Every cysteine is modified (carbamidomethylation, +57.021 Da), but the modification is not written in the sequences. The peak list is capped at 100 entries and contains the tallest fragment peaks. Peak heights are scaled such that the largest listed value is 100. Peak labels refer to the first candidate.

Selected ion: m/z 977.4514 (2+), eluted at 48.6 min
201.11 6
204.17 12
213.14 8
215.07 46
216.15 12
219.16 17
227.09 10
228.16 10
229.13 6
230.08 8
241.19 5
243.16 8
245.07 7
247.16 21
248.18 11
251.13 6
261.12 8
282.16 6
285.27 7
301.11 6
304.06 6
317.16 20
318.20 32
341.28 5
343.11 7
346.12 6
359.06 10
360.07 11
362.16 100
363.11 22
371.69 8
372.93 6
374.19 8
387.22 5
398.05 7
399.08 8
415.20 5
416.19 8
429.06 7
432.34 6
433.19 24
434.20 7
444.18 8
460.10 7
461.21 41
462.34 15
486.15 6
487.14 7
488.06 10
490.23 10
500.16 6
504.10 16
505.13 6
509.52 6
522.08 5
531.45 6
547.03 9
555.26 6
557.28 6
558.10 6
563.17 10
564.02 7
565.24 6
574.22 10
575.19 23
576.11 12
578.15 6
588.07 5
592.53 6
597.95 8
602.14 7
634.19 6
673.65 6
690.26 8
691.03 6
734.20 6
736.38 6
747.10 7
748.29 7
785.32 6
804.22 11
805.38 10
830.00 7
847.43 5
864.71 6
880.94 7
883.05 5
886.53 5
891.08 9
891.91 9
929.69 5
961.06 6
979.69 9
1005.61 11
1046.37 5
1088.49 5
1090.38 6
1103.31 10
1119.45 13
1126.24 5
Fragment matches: 204.17: y_2, 318.20: y_3, 433.19: y_4, 504.10: y_5, 575.19: y_6, 690.26: y_7, 804.22: y_9, 1119.45: y_12, 215.07: b_2, 362.16: b_3, 461.21: b_4, 574.22: b_5, 301.11: y_3-NH3, 415.20: y_4-H2O, 416.19: y_4-NH3, 363.11: b_3 isotope, 434.20: y_4 isotope, 462.34: b_4 isotope, 505.13: y_5 isotope
What it could be:
  DVFVLFNNNSGGDAADNGK	0.99
Mods: none
Elemental formula: C83H124N24O31
Intensity explained: 40%
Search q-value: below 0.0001
Protein's organism: Bacillus subtilis
Order not shown by the fragments: D1-V2, F6-N7, N8-S10, G18-K19

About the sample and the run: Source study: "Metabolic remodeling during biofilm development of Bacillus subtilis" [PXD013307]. The biological material was derived from Bacillus subtilis subsp. subtilis NCIB 3610 = ATCC 6051 = DSM 10. Sample details: strain: NCIB 3610; material: pellicle biofilm cells; time: 32 h. The peptides result from digestion with trypsin. Precursor fragmentation: HCD. The fragment scans are low resolution (about ±0.5 m/z).